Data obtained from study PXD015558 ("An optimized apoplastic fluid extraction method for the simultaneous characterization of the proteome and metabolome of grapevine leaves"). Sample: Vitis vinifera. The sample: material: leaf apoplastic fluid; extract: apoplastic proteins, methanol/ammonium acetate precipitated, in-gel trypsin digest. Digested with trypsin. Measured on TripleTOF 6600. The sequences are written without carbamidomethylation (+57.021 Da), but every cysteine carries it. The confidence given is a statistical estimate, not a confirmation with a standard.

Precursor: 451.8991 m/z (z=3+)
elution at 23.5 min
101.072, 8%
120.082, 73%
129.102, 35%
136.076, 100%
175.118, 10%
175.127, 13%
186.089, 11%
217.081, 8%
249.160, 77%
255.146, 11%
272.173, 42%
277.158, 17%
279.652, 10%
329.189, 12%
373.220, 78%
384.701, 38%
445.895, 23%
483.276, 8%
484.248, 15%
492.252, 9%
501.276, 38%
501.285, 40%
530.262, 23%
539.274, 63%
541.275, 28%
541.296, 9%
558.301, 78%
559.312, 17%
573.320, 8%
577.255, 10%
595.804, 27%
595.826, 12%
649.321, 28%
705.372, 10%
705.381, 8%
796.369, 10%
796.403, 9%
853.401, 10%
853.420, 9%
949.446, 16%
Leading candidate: YIKDEFGQTPR (prob. 0.99)
Chemical formula: C61H92N16O19
Calculated mass: 1352.6725 Da
Mass error: +2.2 ppm
Share of listed intensity explained: 79%
Bond coverage: 9 of 10
Precursor neutral mass: 1352.675 Da
Fragment ions:
- y1 +R, 175.118
- y2 +P, 272.173
- y3 +T, 373.220
- y4 +Q, 501.276
- y5 +G, 558.301
- y5(2+), 279.652
- y6 +F, 705.372
- y8 +DE, 949.446
- y9(2+) +K, 539.274
- y10(2+) +I, 595.804
- b2 +YI, 277.158
- b5 +KDE, 649.321
- b6 +F, 796.403
- b7 +G, 853.401
- y2-17, 255.146
- y4-18, 483.276
- y4-17, 484.248
- y5-17, 541.275
- y9-18(2+), 530.262
- a2, 249.160
- p-18(3+), 445.895
- int GQ, 186.089
- immonium Q, 101.072
- immonium F, 120.082
- immonium Y, 136.076
- y5 13C, 559.312